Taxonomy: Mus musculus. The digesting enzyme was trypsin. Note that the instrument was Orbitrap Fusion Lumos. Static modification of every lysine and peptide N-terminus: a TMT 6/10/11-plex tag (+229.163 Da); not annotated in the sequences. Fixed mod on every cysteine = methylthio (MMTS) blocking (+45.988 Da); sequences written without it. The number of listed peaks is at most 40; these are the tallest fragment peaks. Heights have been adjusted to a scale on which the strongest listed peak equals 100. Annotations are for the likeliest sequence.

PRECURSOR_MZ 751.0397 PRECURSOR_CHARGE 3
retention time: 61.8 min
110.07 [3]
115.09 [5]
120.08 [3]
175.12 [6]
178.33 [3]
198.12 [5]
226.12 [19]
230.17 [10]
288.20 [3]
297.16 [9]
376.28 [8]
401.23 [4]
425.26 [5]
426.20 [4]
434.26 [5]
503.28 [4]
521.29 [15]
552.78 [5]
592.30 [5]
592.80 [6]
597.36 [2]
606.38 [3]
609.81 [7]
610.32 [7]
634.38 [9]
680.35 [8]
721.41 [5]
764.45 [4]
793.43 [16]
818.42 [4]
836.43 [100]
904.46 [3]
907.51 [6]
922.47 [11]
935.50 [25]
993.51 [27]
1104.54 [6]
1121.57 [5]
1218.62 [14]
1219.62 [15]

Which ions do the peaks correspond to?
* 175.12 = y1 +R
* 288.20 = y2 +L
* 425.26 = y3 +H
* 434.26 = b2 +GF
* 521.29 = b3 +S
* 634.38 = b4 +L
* 721.41 = b5 +S
* 836.43 = b6 +D
* 935.50 = b7 +V
* 680.35 = y6-H3PO4
* 793.43 = y7-H3PO4
* 922.47 = y8-H3PO4
* 993.51 = y9-H3PO4
* 1121.57 = y10-H3PO4
* 1218.62 = y11-H3PO4
* 609.81 = y11-H3PO4^2+
* 503.28 = b3-H2O
* 818.42 = b6-H2O
* 606.38 = a4
* 907.51 = a7
* 198.12 = int(PQ-CO)
* 226.12 = int(PQ)
* 297.16 = int(PQA)
* 426.20 = int(PQAE)
* 110.07 = imm. H
* 120.08 = imm. F
* 230.17 = tag ion
* 610.32 = y11-H3PO4^2+ isotope
* 1219.62 = y11-H3PO4 isotope

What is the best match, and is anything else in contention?
* GFSLSDVPQAEIS[Phospho]GEHLR, almost certain, 99%

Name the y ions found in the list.
y1, y2 and y3.